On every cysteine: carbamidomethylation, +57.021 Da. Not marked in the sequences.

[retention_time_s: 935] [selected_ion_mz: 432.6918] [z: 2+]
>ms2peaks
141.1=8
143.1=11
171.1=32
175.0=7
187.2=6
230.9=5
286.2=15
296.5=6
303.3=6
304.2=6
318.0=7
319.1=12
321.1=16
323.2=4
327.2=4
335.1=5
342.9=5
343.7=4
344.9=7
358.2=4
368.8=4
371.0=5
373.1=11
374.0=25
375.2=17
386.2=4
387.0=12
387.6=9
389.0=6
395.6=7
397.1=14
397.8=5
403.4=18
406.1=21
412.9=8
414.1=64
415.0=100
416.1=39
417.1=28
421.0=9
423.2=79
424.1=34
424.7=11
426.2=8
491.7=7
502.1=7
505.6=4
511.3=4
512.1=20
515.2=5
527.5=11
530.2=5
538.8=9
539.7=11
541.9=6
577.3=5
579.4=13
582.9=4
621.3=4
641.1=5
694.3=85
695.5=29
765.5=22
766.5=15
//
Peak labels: 335.1 y3 +MGK, 579.4 y5 +ED, 694.3 y6 +D, 765.5 y7 +A, 171.1 b2 +VA, 286.2 b3 +D, 530.2 b5 +ED, 187.2 y2-NH3, 143.1 a2, 695.5 y6 isotope
Best candidate: VADEDMGK - 99%
Elemental formula: C34H57N9O15S
Calculated mass: 863.3695 Da
Backbone bonds with an ion: 4 of 7
From protein: RNA-binding protein KhpA (khpA, A0AAC9QW20)
Residues: 36-43
Neutral mass: 863.369 Da
Order not fixed by the main ion series: E4-D5, M6-K8

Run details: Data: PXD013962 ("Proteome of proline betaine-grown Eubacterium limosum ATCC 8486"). Species: Eubacterium limosum. Recorded for this sample: strain: ATCC 8486; material: cells; medium: defined medium with 50 mM proline betaine; treatment: growth substrate proline betaine. Proteins were digested with trypsin. The mass spectrometer was Orbitrap Fusion. Fragments were measured at unit resolution, so match them within 0.5 m/z.